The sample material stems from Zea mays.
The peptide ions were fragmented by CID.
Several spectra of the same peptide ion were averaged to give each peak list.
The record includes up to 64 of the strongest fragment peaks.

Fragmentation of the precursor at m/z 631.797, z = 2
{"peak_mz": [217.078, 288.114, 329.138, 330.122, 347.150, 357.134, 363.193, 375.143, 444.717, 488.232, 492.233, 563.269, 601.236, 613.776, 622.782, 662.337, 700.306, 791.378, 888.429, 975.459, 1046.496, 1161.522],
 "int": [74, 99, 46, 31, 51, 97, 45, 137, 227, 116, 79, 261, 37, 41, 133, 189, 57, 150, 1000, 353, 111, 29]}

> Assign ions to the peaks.
363.193 -> y3 | 492.233 -> y4 | 563.269 -> y5 | 662.337 -> y6 | 791.378 -> y7 | 888.429 -> y8 | 444.717 -> y8²⁺ | 975.459 -> y9 | 488.232 -> y9²⁺ | 1046.496 -> y10 | 1161.522 -> y11 | 217.078 -> b2 | 288.114 -> b3 | 375.143 -> b4 | 601.236 -> b6 | 700.306 -> b7 | 357.134 -> b4-H2O | 347.150 -> a4 | 622.782 -> p-H2O²⁺

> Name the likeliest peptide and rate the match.
TN(deam)ASPEVAESTR (confidence 0.99)